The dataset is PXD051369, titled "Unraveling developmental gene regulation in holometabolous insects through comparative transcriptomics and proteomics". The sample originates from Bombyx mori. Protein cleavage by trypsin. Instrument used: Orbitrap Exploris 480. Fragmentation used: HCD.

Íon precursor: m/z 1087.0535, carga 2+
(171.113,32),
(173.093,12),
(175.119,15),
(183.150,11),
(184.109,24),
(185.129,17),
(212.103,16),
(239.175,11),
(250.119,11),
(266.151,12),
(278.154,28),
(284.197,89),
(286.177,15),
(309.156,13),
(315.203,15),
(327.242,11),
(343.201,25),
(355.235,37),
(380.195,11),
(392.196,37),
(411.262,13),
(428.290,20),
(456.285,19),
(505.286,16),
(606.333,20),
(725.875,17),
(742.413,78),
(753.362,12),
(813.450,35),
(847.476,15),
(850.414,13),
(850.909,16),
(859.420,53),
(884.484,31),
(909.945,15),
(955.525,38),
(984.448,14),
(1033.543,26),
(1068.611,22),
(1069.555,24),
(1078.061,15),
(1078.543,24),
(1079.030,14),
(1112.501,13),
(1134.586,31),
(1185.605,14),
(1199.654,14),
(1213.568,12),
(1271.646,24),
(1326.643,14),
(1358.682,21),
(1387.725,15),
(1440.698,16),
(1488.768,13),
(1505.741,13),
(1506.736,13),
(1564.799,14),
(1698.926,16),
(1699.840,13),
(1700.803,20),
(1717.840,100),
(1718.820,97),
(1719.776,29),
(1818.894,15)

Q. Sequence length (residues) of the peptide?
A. It has 20 residues.

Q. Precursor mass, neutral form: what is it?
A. 2172.092 Da, where the mass equals 2 times (m/z − 1.00728).

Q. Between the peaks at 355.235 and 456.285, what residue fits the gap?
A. Delta = 101.050; match: threonine (T) (residue mass 101.048).

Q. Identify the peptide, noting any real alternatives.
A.
* GILATPDFSHTGELQTLNMK - 99%

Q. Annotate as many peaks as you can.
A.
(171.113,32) b2,
(173.093,12) int. AT,
(175.119,15) unassigned,
(183.150,11) unassigned,
(184.109,24) unassigned,
(185.129,17) int. LA,
(212.103,16) unassigned,
(239.175,11) unassigned,
(250.119,11) unassigned,
(266.151,12) unassigned,
(278.154,28) y2,
(284.197,89) b3,
(286.177,15) int. LAT,
(309.156,13) unassigned,
(315.203,15) unassigned,
(327.242,11) a4,
(343.201,25) int. LQT,
(355.235,37) b4,
(380.195,11) unassigned,
(392.196,37) y3,
(411.262,13) unassigned,
(428.290,20) a5,
(456.285,19) b5,
(505.286,16) y4,
(606.333,20) y5,
(725.875,17) unassigned,
(742.413,78) unassigned,
(753.362,12) unassigned,
(813.450,35) unassigned,
(847.476,15) y7,
(850.414,13) y15-H2O(2+),
(850.909,16) y15-NH3(2+),
(859.420,53) y15(2+),
(884.484,31) unassigned,
(909.945,15) y16(2+),
(955.525,38) unassigned,
(984.448,14) unassigned,
(1033.543,26) y9,
(1068.611,22) unassigned,
(1069.555,24) unassigned,
(1078.061,15) prec-H2O(2+),
(1078.543,24) prec-NH3(2+),
(1079.030,14) unassigned,
(1112.501,13) unassigned,
(1134.586,31) y10,
(1185.605,14) unassigned,
(1199.654,14) unassigned,
(1213.568,12) unassigned,
(1271.646,24) y11,
(1326.643,14) b13,
(1358.682,21) y12,
(1387.725,15) unassigned,
(1440.698,16) unassigned,
(1488.768,13) unassigned,
(1505.741,13) y13,
(1506.736,13) y13 iso1,
(1564.799,14) unassigned,
(1698.926,16) unassigned,
(1699.840,13) y15-H2O,
(1700.803,20) y15-NH3,
(1717.840,100) y15,
(1718.820,97) unassigned,
(1719.776,29) unassigned,
(1818.894,15) y16

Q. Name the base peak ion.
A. m/z 1717.840 is y15: the last 15 residues (PDFSHTGELQTLNMK), charge 1+.

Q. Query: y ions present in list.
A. y2, y3, y4, y5, y7, y9, y10, y11, y12, y13, y15 and y16.